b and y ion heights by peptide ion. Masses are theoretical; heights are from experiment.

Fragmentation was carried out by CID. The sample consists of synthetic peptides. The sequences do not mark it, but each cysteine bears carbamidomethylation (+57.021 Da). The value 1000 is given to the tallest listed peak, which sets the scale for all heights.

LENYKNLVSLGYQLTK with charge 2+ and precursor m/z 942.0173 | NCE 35
357.177 ... 82 [b3]
361.245 ... 55 [y3]
455.256 ... 39 [y8++]
489.303 ... 52 [y4]
520.240 ... 122 [b4]
531.285 ... 9 [b9++]
561.332 ... 2 [y10++]
616.338 ... 18 [b11++]
618.353 ... 28 [y11++]
648.335 ... 69 [b5]
652.366 ... 76 [y5]
682.401 ... 57 [y12++]
697.869 ... 16 [b12++]
709.388 ... 503 [y6]
762.378 ... 155 [b6]
763.932 ... 105 [y13++]
818.441 ... 45 [b14++]
820.954 ... 492 [y14++]
822.472 ... 262 [y7]
868.965 ... 26 [b15++]
875.462 ... 208 [b7]
885.475 ... 88 [y15++]
909.504 ... 1000 [y8]
974.531 ... 386 [b8]
1008.572 ... 503 [y9]
1061.563 ... 71 [b9]
1121.656 ... 275 [y10]
1174.647 ... 232 [b10]
1231.668 ... 56 [b11]
1235.699 ... 727 [y11]
1363.794 ... 222 [y12]
1394.731 ... 60 [b12]
1522.790 ... 51 [b13]
1526.858 ... 57 [y13]
1635.874 ... 77 [b14]
1640.901 ... 18 [y14]
1736.922 ... 24 [b15]

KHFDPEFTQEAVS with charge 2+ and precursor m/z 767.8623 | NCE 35
266.161 ... 5 [b2]
276.155 ... 2 [y3]
405.198 ... 3 [y4]
413.230 ... 17 [b3]
528.257 ... 64 [b4]
533.257 ... 6 [y5]
565.767 ... 2 [b9++]
625.309 ... 9 [b5]
630.288 ... 29 [b10++]
634.304 ... 13 [y6]
665.807 ... 311 [b11++]
703.815 ... 7 [y12++]
715.341 ... 1000 [b12++]
754.352 ... 22 [b6]
781.373 ... 1 [y7]
901.420 ... 27 [b7]
910.415 ... 2 [y8]
1002.468 ... 8 [b8]
1007.468 ... 66 [y9]
1122.495 ... 13 [y10]
1130.526 ... 9 [b9]
1259.569 ... 17 [b10]
1269.563 ... 5 [y11]
1330.606 ... 8 [b11]
1406.622 ... 4 [y12]

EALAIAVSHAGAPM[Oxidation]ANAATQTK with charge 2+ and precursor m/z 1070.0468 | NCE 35
314.171 ... 8 [b3]
376.219 ... 21 [y3]
385.208 ... 45 [b4]
477.267 ... 104 [y4]
498.292 ... 44 [b5]
546.296 ... 5 [b12++]
548.304 ... 86 [y5]
560.277 ... 5 [y11++]
569.329 ... 106 [b6]
619.341 ... 52 [y6]
624.306 ... 27 [y13++]
668.340 ... 100 [b14++]
668.398 ... 100 [b7]
692.836 ... 33 [y14++]
733.384 ... 90 [y7]
736.352 ... 39 [y15++]
755.430 ... 59 [b8]
760.880 ... 14 [b16++]
785.886 ... 36 [y16++]
796.398 ... 27 [b17++]
804.421 ... 87 [y8]
821.404 ... 111 [y17++]
831.917 ... 9 [b18++]
877.946 ... 94 [y18++]
892.489 ... 159 [b9]
913.465 ... 109 [y19++]
946.470 ... 55 [b20++]
951.456 ... 22 [y9]
963.526 ... 639 [b10]
970.007 ... 45 [y20++]
996.994 ... 60 [b21++]
1005.525 ... 155 [y21++]
1020.547 ... 434 [b11]
1048.509 ... 1000 [y10]
1091.584 ... 910 [b12]
1119.546 ... 151 [y11]
1176.568 ... 800 [y12]
1188.637 ... 22 [b13]
1247.605 ... 494 [y13]
1335.673 ... 73 [b14]
1384.664 ... 319 [y14]
1406.710 ... 77 [b15]
1471.696 ... 641 [y15]
1520.753 ... 79 [b16]
1570.764 ... 118 [y16]
1591.790 ... 85 [b17]
1641.801 ... 142 [y17]
1662.827 ... 145 [b18]
1754.885 ... 24 [y18]
1763.875 ... 61 [b19]
1891.933 ... 31 [b20]
1939.007 ... 2 [y20]
1992.981 ... 5 [b21]